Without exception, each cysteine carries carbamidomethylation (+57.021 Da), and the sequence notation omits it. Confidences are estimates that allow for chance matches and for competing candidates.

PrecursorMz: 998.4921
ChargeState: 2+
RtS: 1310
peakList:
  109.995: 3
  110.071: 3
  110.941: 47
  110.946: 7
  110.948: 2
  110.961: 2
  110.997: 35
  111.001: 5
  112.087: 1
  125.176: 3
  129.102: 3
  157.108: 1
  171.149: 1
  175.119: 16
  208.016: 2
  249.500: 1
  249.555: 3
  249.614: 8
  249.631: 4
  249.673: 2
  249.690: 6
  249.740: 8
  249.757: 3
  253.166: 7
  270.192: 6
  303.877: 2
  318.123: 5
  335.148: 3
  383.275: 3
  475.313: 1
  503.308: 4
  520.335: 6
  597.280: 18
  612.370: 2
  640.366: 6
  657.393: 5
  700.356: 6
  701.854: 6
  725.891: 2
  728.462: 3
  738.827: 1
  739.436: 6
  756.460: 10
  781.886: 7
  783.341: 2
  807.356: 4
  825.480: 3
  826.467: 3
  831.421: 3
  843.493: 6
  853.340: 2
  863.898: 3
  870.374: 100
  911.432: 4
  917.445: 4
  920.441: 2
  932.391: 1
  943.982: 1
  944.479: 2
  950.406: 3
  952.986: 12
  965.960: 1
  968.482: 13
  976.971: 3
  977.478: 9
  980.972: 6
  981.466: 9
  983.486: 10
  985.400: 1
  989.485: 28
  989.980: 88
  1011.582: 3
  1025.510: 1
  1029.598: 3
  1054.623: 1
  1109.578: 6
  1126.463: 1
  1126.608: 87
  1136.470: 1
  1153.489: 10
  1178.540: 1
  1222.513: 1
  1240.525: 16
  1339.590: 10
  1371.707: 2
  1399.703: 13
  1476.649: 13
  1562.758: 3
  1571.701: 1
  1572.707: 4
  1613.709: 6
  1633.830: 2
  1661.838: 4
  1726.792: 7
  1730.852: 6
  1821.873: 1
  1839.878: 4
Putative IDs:
1. LRLHHVSPADSGEYVCR (0.98)
PTMs: only the fixed ones | Molecular formula: C85H134N28O26S | Theoretical neutral mass: 1994.9745 Da
Peak identities:
Imm-H 110.07
Imm-R-NH3 112.09
y1-H2O 157.11
y1 175.12
b2-NH3 253.17
b2 270.19
y2-NH3 318.12
y2 335.15
b3 383.28
b4-NH3 503.31
b4 520.34
y4 597.28
b5-NH3 640.37
b5 657.39
b13(2+) 700.36
a6 728.46
y13(2+) 738.83
b6-NH3 739.44
b6 756.46
b14(2+) 781.89
y6 783.34
y14(2+) 807.36
b7-H2O 825.48
b7-NH3 826.47
b15(2+) 831.42
b7 843.49
y15(2+) 863.90
y7 870.37
b16(2+) 911.43
y8 985.40
precursor-H2O(2+) 989.49
precursor-NH3(2+) 989.98
b9 1011.58
b10-NH3 1109.58
b10 1126.61
y10-NH3 1136.47
y10 1153.49
y11-H2O 1222.51
y11 1240.53
y12 1339.59
a13 1371.71
b13 1399.70
y13 1476.65
b14 1562.76
y14 1613.71
a15 1633.83
b15 1661.84
y15 1726.79
b16 1821.87

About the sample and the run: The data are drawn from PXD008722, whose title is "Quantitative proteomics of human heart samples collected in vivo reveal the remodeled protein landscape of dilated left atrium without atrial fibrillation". The sample originates from Homo sapiens. Recorded for this sample: material: right atrium biopsy; clinical group: mitral valve regurgitation; fraction: 4. The protein sample was treated with trypsin for digestion. Instrument: Q Exactive (fragmentation by HCD).